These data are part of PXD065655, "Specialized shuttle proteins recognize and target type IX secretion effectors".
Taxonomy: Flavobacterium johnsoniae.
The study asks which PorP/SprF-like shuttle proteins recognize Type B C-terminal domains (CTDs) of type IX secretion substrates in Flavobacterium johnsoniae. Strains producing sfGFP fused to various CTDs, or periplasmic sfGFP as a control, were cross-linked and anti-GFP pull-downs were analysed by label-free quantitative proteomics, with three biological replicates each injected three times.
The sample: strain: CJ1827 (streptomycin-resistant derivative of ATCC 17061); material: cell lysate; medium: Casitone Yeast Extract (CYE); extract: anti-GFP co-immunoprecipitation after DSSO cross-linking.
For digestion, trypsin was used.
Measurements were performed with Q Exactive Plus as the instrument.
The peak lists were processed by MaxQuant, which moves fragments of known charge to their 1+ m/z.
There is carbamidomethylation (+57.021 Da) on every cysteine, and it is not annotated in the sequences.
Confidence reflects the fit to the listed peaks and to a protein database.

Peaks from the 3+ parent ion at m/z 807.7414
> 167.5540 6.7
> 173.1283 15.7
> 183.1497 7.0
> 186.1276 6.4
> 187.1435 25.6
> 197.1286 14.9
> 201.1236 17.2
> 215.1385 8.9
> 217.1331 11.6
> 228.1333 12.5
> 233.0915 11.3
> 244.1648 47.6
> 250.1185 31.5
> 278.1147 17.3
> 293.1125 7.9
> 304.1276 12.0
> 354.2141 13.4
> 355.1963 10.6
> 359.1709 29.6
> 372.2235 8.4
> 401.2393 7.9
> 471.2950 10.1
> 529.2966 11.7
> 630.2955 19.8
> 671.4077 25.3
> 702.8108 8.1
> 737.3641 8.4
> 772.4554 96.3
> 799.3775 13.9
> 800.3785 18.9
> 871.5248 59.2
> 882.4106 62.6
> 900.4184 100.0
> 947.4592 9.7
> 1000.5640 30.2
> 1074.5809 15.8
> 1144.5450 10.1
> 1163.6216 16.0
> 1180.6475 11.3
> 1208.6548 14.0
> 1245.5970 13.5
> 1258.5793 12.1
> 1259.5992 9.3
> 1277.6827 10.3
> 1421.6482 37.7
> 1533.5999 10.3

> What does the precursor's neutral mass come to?
(m/z − 1.00728) × 3 = 2420.202 Da.

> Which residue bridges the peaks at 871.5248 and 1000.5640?
For a gap of 129.0392, the match is glutamate (E), with residue mass 129.0426.

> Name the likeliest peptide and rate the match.
1. LGTHEGGFTPFNYEVTSIVQPK	very high

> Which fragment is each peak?
internal VT-28 (173.1283); internal VT (201.1236); internal VQ (228.1333); y2 (244.1648); internal NY-28 (250.1185); internal NY (278.1147); internal YE (293.1125); y3-18 (354.2141); y3-17 (355.1963); internal PFN (359.1709); y3 (372.2235); internal VTSI (401.2393); y4 (471.2950); y6 (671.4077); b13-17^2 (702.8108); y7 (772.4554); b8 (799.3775); y8 (871.5248); b9-18 (882.4106); b9 (900.4184); y9 (1000.5640); b11 (1144.5450); y10 (1163.6216); b12 (1258.5793); y11 (1277.6827); b13 (1421.6482)